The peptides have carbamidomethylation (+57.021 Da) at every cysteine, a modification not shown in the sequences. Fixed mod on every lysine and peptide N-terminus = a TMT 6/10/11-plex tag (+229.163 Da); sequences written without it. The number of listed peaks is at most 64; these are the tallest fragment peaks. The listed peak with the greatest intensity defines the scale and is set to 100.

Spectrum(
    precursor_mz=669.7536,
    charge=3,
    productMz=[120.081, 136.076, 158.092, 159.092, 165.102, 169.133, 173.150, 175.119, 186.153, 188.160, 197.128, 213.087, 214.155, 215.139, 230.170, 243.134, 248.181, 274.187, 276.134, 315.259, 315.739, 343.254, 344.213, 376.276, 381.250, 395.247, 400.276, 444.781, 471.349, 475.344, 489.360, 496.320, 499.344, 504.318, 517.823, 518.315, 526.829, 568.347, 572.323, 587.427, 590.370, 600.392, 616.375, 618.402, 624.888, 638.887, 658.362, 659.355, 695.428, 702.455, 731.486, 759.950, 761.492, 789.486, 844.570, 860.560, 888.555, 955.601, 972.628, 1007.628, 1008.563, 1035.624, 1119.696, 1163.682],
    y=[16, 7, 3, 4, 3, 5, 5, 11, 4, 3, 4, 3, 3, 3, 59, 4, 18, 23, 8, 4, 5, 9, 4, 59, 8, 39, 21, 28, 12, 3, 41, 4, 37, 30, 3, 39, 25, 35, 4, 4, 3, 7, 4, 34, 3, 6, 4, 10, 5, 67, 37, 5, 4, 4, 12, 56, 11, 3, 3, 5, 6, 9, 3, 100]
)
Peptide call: VAKDIYQLEIK (tentative, 60%); or VAKDYIQELIK (doubtful, 10%); or none of these (doubtful, 30%)
Observed mass: 2006.239 Da
Peak labels (top candidate):
136.076,imm. Y
230.170,intact tag
376.276,y1
400.276,b2
471.349,y2-H2O
489.360,y2
568.347,y7^2
600.392,y3-H2O
618.402,y3
638.887,b7^2
695.428,b8^2
731.486,y4
759.950,b9^2

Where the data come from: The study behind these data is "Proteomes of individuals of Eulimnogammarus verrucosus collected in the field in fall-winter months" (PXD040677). Sample conditions: organism: Eulimnogammarus verrucosus; material: whole body; setting: lake littoral, field collected. Peptides were produced with trypsin as the protease. MS/MS acquired on Q Exactive HF. Fragment m/z values are singly charged equivalents where a charge could be assigned, and as recorded otherwise.